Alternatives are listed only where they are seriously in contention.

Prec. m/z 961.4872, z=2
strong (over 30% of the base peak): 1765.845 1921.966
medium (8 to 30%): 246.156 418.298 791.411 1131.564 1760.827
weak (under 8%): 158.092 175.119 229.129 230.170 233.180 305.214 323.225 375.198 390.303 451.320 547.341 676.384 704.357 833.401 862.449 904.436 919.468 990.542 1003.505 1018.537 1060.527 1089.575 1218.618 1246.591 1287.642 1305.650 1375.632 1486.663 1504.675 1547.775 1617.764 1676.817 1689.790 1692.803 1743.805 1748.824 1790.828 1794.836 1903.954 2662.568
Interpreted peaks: y1-NH3 158.09 | y1 175.12 | y2-NH3 229.13 | y2 246.16 | cleaved tag 305.21 | y3 375.20 | a1 390.30 | b1 418.30 | b2 547.34 | b3 676.38 | y6 704.36 | b4 791.41 | y7 833.40 | b5 862.45 | y8 904.44 | b6 919.47 | a7 990.54 | y9 1003.51 | b7 1018.54 | y10 1060.53 | b8 1089.58 | y11 1131.56 | b9 1218.62 | y12 1246.59 | b10-H2O 1287.64 | b10 1305.65 | y13 1375.63 | y14-H2O 1486.66 | y14 1504.68 | b12 1547.78 | b13 1676.82 | parent 1921.97
Sequence: [TMTpro]-LEEDAGVAESIEEAR (very high, 99%)
Chemical formula: C74[13C]7H133N19[15N]2O32
Precursor error: -0.1 ppm
Intensity explained: 71%
Bonds covered: 13 of 14
Protein: Myosin-10-like isoform X1 (LOC103062396, A0A9F5IRA6)
Location: 1391-1405
Taxon: Python bivittatus
Precursor neutral mass: 1920.960 Da
Order taken from the database: I11-E12

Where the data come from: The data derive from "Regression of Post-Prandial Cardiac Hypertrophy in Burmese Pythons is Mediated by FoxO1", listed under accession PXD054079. In terms of species, the sample is from Python bivittatus. Recorded for this sample: material: heart ventricle tissue; mixed: pooled feeding timepoints (TMT multiplex). Proteolytic enzyme: trypsin. Instrument = Q Exactive HF-X. Note that fragments of known charge are reported as if singly charged.